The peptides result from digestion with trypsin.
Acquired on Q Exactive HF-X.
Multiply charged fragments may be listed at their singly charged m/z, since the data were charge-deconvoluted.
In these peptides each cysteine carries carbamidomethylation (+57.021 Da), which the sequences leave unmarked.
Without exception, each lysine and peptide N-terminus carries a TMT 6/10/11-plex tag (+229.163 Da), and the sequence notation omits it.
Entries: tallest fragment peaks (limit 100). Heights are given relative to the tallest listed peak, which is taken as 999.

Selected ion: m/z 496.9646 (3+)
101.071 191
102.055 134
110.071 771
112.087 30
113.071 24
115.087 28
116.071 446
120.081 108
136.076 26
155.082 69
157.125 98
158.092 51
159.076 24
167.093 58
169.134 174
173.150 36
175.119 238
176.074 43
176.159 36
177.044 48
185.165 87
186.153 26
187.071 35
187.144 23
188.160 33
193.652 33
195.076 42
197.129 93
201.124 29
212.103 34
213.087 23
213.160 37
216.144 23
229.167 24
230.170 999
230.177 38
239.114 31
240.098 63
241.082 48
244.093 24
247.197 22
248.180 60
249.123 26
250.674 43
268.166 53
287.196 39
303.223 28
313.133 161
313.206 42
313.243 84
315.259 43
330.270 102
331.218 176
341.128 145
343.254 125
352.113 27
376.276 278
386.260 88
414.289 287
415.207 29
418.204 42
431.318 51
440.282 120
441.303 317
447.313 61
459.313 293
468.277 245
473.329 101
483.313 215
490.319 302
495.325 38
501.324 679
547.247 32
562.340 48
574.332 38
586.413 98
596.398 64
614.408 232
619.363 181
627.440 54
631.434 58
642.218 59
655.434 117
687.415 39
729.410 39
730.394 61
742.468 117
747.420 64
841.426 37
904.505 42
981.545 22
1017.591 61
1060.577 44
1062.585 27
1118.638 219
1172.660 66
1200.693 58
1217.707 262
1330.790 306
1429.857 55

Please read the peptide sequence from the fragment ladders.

The precursor's neutral mass is 1487.872 Da, given m/z 496.9646 and charge 3+.

Beginning at water plus a proton (19.018), read the y ions from the C-terminus:
y1 376.276: +357.258 = K(+229.16)
y2 490.319: +114.043 = N
y3 619.363: +129.044 = E
y4 747.420: +128.057 = Q
What remains between the final y ion and the whole peptide (MH+)? 741.46 = a gap that this step does not resolve

Series: b; read from: N-terminus; start: a proton (1.007):
b1 343.254: +342.247 = L/I with the terminal +229.16
b2 414.289: +71.035 = A
b3 501.324: +87.035 = S
b4 614.408: +113.084 = L/I
b5 742.468: +128.060 = Q

The peptide comes out as LASLQQENK, calculated mass 1487.871 Da. Note that the steps do not separate L from I.

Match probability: 99%
Peak annotations: immonium Q at 101.071 | immonium E at 102.055 | cleaved tag at 230.170 | a(1)+ at 315.259 | b(1)+ at 343.254 | y(1)+ at 376.276 | b(2)+ at 414.289 | a(3)+ at 473.329 | b(3)-H2O+ at 483.313 | y(2)+ at 490.319 | b(3)+ at 501.324 | a(4)+ at 586.413 | b(4)-H2O+ at 596.398 | b(4)+ at 614.408 | y(3)+ at 619.363 | y(4)-H2O+ at 729.410 | y(4)-NH3+ at 730.394 | b(5)+ at 742.468 | y(4)+ at 747.420